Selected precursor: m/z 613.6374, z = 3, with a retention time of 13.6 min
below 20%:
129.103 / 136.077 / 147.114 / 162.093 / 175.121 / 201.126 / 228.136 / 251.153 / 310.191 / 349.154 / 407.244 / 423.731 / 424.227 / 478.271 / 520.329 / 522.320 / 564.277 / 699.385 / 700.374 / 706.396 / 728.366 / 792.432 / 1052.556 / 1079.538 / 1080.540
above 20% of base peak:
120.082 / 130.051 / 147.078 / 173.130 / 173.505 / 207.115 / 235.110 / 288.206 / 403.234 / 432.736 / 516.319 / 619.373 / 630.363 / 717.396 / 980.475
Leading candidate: SINDNNENGYVPPHLR (fairly high)
PTMs: none
Chemical formula: C78H119N25O27
Share of listed intensity explained: 22%
Cleavages seen: 5 of 15
From protein: ATP-dependent RNA helicase DED1 (DED1, P06634)
Position in protein: 12-27
Neutral mass: 1837.890 Da
Peptide ends: one end was not made by the enzyme
Order not shown by the fragments: S1-I2, N3-V11, P13-H14
Fragment matches: y5 619.373 | y2 288.206 | a2 173.130 | Y immonium 136.077 | y1 175.121 | y5^2 310.191 | b2 201.126 | y4 522.320

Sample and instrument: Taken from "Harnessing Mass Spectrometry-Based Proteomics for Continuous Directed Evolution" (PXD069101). The sample was sourced from Saccharomyces cerevisiae. Sample details: method: nano C18 LC, Orbitrap Fusion DDA, label-free. Digestion of the proteins employed trypsin. MS/MS fragmentation: HCD.